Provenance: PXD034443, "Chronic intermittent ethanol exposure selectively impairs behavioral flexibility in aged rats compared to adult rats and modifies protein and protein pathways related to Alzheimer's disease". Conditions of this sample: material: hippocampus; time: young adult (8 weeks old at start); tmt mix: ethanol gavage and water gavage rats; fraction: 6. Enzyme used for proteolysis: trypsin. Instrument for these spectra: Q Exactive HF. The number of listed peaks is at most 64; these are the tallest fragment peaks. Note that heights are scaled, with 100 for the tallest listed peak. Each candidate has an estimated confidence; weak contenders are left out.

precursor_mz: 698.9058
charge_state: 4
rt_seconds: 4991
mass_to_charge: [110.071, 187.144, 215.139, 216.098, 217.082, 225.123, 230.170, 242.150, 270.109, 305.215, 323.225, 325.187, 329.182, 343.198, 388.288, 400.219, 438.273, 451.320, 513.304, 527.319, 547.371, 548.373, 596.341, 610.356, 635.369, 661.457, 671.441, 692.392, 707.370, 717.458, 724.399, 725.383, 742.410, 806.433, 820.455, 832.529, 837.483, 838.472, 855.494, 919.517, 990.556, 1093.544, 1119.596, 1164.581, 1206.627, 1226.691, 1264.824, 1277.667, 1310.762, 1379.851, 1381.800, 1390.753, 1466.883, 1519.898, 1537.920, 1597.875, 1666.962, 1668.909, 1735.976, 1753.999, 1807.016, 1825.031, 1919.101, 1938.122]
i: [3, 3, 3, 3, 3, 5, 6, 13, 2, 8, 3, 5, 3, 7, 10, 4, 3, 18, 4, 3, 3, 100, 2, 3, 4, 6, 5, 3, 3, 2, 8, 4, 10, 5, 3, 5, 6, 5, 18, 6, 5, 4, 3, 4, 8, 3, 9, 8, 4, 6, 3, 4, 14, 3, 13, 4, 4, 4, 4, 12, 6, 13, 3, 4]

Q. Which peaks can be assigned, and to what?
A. y1 451.320; y2 548.373; y3 661.457; y5 832.529; y6 1264.824; y7 1379.851; y8 1466.883; y9 1537.920; y10 1666.962; y11 1753.999; y12 1825.031; y13 1938.122; b2 242.150; b3 343.198; b5 527.319; b7 742.410; b8 855.494; y9-18 1519.898; y11-18 1735.976; y12-18 1807.016; b2-17 225.123; b3-18 325.187; b4-18 438.273; b6-18 610.356; b7-18 724.399; b7-17 725.383; b8-18 837.483; b8-17 838.472; int TL-28 187.144; int TL 215.139; int TN 216.098; int SE 217.082; int TNL 329.182; int LATN 400.219; int SDK[+304.2071] 635.369; int SDK[+304.2071]G 692.392; int K[+304.2071]GNL 717.458; intact tag 305.215

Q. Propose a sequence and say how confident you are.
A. {"LQTLATNLLASEASDK[+304.2071]GNLPK[+304.2071]": "99%"}

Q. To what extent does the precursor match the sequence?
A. The deviation from the calculated m/z of 698.9058 is 0.0 ppm.

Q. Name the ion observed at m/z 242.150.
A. The peak at m/z 242.150 is assigned to b2, which represents the first 2 residues (LQ), charge 1+.

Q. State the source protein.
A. WD repeat-containing protein 7 (Wdr7, Q9ERH3), residues 648 to 668.

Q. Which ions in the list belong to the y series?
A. y1, y2, y3, y5, y6, y7, y8, y9, y10, y11, y12 and y13.